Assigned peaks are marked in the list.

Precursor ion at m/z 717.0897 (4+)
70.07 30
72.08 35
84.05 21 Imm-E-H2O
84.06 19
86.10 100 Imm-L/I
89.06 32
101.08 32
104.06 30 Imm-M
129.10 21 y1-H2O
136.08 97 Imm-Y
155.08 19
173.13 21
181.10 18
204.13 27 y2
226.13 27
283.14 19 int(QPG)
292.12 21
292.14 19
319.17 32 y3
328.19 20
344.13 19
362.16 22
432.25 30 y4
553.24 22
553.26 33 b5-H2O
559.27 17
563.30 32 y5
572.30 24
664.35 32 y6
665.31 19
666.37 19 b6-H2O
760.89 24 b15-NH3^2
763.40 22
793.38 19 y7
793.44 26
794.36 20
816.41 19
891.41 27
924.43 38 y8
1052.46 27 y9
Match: EPTKDISKDIQPGAGLYQMETMLDGK (90%)
Mods: none
Monoisotopic mass: 2864.3936 Da
Explained intensity: 53%
Cleavages seen: 8 of 25
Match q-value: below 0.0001
Organism: Limosilactobacillus reuteri

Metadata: Experimental condition: organism: Lactobacillus reuteri; strain: ATCC 23272; material: cell pellet; time: 60 h growth; medium: MRS broth, anaerobic. The peptides result from digestion with trypsin. The data come from TripleTOF 5600.